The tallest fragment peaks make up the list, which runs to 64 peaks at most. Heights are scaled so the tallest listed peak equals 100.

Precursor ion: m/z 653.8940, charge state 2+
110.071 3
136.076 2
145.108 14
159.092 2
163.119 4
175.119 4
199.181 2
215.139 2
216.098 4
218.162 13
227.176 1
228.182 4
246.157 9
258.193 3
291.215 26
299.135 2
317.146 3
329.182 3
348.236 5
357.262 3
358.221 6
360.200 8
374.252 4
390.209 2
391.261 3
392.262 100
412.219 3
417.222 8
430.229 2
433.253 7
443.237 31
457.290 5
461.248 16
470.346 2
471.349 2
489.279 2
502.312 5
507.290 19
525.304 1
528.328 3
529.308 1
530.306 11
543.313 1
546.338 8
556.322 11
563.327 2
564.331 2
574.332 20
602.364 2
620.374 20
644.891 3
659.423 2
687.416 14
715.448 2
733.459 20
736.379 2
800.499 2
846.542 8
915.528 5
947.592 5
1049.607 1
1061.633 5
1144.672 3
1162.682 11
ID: [iTRAQ4plex]-TNTLLLDTK[iTRAQ4plex]
Est. probability: 99%
Runners-up: -
Modified residues: an iTRAQ 4-plex tag on the N-terminus and an iTRAQ 4-plex tag on K9
Monoisotopic mass: 1305.7748 Da
Share of listed intensity explained: 78%
Cleavages seen: 8 of 8
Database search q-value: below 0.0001
Protein match: Tektin-2 (Tekt2, Q922G7)
Organism: Mus musculus
Residues whose order the peaks leave open: none
Fragment ions:
291.215: y_1
392.262: y_2
507.290: y_3
620.374: y_4
733.459: y_5
846.542: y_6
947.592: y_7
1061.633: y_8
246.157: b_1
360.200: b_2
461.248: b_3
574.332: b_4
687.416: b_5
800.499: b_6
915.528: b_7
374.252: y_2-H2O
489.279: y_3-H2O
602.364: y_4-H2O
715.448: y_5-H2O
443.237: b_3-H2O
556.322: b_4-H2O
218.162: a_1
433.253: a_3
546.338: a_4
659.423: a_5
644.891: p-H2O(2+)
199.181: int. LL-CO
215.139: int. TL
216.098: int. NT
227.176: int. LL
329.182: int. NTL
145.108: cleaved tag

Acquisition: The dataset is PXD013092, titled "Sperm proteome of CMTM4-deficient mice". Sample from Mus musculus. Protein digestion was performed with trypsin. Data were collected on Q Exactive.